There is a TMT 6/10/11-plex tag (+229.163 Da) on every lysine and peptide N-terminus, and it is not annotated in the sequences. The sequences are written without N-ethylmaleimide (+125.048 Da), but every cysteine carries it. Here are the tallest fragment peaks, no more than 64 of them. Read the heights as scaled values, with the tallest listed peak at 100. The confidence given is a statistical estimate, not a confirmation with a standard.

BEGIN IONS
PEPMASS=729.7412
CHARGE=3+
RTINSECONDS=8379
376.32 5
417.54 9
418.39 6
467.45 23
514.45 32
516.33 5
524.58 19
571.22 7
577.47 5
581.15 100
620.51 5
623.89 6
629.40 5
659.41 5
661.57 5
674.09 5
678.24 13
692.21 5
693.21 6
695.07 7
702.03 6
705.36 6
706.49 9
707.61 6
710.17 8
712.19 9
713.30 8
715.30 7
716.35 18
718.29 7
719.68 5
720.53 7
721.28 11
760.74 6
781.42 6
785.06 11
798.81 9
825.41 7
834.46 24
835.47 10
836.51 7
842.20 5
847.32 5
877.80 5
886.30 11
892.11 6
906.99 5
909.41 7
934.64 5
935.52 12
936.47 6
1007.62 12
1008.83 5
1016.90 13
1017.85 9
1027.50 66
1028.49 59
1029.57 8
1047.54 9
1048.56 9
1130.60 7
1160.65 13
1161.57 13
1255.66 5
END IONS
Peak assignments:
467.45,b6²⁺
514.45,y8²⁺
516.33,y4
577.47,b3
581.15,b8²⁺
705.36,b4
834.46,b5
835.47,b5+i
886.30,b13²⁺
1027.50,y8
1047.54,b7
1160.65,b8
Best match: YLAQEVNIPDWIVELR 99%
Calculated monoisotopic mass: 2186.1938 Da
Precursor error: +3.6 ppm
Protein: Ribosomal biogenesis protein LAS1L (Las1l, A2BE28)

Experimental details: The biological material was derived from Mus musculus. The digestion used trypsin. For these measurements the instrument was LTQ Orbitrap Velos and fragmentation was done by CID. Fragment masses are of low resolution, good to about 0.5 m/z.